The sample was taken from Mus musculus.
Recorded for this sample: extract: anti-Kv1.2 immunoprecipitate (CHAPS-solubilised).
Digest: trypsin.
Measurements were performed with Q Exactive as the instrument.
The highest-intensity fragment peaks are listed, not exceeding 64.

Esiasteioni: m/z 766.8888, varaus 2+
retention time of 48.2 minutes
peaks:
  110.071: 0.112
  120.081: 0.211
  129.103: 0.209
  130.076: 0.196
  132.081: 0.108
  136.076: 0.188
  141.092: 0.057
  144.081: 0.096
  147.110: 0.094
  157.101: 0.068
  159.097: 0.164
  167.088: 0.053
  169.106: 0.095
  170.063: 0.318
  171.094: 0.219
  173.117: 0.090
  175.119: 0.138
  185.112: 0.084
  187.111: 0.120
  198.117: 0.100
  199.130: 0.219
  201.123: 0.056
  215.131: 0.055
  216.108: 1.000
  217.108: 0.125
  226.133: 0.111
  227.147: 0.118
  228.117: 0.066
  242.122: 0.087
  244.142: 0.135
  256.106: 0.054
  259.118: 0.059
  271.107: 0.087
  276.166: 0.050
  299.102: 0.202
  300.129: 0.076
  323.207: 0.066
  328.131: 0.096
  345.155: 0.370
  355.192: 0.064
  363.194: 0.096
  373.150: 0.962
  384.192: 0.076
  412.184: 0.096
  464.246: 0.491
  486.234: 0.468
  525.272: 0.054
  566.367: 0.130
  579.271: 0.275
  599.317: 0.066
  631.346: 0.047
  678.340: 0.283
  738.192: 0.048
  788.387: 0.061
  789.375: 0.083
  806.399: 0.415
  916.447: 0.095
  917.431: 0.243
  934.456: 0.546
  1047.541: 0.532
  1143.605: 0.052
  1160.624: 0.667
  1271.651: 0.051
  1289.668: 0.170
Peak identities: 175.12 y1 +R, 276.17 y2 +T, 363.19 y3 +S, 464.25 y4 +T, 579.27 y5 +D, 678.34 y6 +V, 806.40 y7 +Q, 934.46 y8 +Q, 1047.54 y9 +L, 1160.62 y10 +L, 1289.67 y11 +E, 373.15 b2 +(+57.02)-WE, 486.23 b3 +L, 599.32 b4 +L, 788.39 y7-H2O, 789.38 y7-NH3, 916.45 y8-H2O, 917.43 y8-NH3, 1143.61 y10-NH3, 1271.65 y11-H2O, 345.16 a2
Likeliest peptide: (+57.02)-WELLQQVDTSTR
Confidence: fairly confident
Also possible: none in contention
PTMs: carbamidomethylation on the N-terminus; Mass error: -0.0 ppm; Matched intensity: 52%; Bonds covered: 11 of 11; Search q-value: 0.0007; Source protein: Keratin, type II cytoskeletal 1 (KRT1, P04264); Residues: 212-223; Organism: Homo sapiens; Measured neutral mass: 1531.763 Da; Order not shown by the fragments: none